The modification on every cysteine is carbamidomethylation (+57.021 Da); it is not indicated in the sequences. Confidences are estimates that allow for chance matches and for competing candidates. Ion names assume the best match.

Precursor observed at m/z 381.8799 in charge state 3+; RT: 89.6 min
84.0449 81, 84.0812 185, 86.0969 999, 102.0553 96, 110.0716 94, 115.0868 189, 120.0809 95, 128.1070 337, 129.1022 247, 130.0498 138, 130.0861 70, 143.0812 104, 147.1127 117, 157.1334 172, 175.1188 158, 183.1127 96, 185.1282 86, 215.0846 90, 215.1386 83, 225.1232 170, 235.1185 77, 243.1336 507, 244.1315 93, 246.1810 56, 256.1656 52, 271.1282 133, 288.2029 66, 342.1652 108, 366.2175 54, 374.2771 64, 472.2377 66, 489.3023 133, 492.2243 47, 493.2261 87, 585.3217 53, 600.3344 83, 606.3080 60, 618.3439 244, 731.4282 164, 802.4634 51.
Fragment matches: 84.0449 E-H2O immonium, 84.0812 K-NH3 immonium, 86.0969 L/I immonium, 102.0553 E immonium, 115.0868 internal AA-CO, 129.1022 y1-H2O, 130.0498 a1, 130.0861 y1-NH3, 143.0812 internal AA, 147.1127 y1, 157.1334 internal LA-CO, 185.1282 internal LA, 243.1336 a2, 246.1810 y2, 256.1656 internal LAA, 271.1282 b2, 342.1652 b3, 366.2175 y6++, 374.2771 y3, 472.2377 internal EDKV, 489.3023 y4, 600.3344 y5-H2O, 618.3439 y5, 731.4282 y6, 802.4634 y7
Leading candidate: [Acetyl]-DLAALEDKVK
Certainty: fair, 80%

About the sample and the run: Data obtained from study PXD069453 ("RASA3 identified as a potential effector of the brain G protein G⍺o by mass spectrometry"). Sampled organism(s): Mus musculus. Recorded for this sample: material: whole brain lysate immunoprecipitate; treatment: anti-Gαo IP, GDP; dose: 100 µM nucleotide; extract: gel plug in-gel tryptic digest. Digested with trypsin. Spectra from Q Exactive Plus.